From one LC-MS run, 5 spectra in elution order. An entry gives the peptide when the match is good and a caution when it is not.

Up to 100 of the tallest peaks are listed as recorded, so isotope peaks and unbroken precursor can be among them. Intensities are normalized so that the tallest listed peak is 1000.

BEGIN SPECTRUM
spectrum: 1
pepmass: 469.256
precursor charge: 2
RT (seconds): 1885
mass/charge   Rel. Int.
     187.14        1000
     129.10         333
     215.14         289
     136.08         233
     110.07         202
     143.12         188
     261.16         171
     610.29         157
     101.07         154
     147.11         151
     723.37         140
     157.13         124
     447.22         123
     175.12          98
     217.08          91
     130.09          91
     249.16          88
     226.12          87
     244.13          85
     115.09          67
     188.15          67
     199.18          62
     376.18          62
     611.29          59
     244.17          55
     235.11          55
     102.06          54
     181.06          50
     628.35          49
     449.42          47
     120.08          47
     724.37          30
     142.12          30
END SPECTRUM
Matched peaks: 187.14 a2; 129.10 y1-18; 215.14 b2; 136.08 imm. Y; 261.16 y2; 610.29 y5; 147.11 y1; 723.37 y6; 447.22 y4; 130.09 y1-17; 244.13 y2-17; 188.15 a2 iso1; 376.18 y3; 611.29 y5 iso1; 235.11 int YA; 724.37 y6 iso1
Sequences that fit: {"TLIYAN(+0.98)NK": 0.95}

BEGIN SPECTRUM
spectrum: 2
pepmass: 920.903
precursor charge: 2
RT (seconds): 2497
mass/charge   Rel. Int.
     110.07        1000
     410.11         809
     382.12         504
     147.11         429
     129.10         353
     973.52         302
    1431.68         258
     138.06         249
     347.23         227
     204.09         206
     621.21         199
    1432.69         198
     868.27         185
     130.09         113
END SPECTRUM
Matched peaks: 110.07 imm. H; 410.11 b3; 382.12 a3; 147.11 y1; 129.10 y1-18; 973.52 y9; 1431.68 y13; 347.23 y3; 621.21 b5; 1432.69 y13 iso1; 868.27 b7; 130.09 y1-17
Sequences that fit: {"C(+39.99)EHPNSC(+57.02)PLSAEESIK": 0.40, "something else": 0.60}

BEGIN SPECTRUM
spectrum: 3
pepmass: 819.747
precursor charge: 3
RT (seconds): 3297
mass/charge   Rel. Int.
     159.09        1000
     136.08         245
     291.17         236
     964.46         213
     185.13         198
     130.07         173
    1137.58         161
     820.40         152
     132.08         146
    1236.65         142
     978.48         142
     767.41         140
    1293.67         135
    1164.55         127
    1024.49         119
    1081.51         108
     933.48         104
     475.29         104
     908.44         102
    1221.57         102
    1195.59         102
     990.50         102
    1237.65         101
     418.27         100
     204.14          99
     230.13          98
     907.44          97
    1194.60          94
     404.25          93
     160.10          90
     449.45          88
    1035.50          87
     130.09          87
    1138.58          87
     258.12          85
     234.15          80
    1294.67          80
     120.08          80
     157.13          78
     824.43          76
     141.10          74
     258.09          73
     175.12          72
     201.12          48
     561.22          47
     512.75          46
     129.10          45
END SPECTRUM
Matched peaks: no assignments
Sequences that fit: no reliable match

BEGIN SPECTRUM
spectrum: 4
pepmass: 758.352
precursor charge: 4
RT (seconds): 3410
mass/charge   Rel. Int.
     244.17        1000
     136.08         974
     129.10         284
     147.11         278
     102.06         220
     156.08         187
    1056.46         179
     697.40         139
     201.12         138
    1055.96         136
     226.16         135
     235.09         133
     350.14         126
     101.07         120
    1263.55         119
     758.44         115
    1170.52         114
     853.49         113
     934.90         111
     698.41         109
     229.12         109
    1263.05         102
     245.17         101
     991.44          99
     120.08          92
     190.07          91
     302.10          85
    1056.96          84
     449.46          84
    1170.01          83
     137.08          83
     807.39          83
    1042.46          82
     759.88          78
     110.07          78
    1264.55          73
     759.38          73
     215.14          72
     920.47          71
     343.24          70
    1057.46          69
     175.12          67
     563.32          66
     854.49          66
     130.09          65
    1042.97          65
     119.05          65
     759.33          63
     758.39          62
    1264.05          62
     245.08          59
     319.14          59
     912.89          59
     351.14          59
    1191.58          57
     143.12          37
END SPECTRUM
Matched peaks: no assignments
Sequences that fit: not identified

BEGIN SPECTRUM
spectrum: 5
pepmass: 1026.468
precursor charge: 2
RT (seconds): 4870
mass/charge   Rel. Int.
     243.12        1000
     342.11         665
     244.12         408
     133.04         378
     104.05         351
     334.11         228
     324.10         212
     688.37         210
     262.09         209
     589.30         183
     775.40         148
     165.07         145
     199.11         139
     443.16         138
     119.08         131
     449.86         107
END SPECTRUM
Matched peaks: 342.11 y2; 133.04 imm. C(cam); 104.05 imm. M; 334.11 int MSD; 324.10 y2-18; 688.37 b6; 262.09 int TC(+57.02); 589.30 b5; 775.40 b7; 199.11 b2; 443.16 y3
Sequences that fit: {"PTLYNVSLVMSDMASTC(+57.02)Y": 0.90}

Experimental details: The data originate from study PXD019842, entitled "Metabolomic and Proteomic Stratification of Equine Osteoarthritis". The sample comes from Equus caballus. Conditions of this sample: material: synovial fluid; extract: ProteoMiner depleted. Digestion was done with trypsin. Measurements were performed with Q Exactive as the instrument.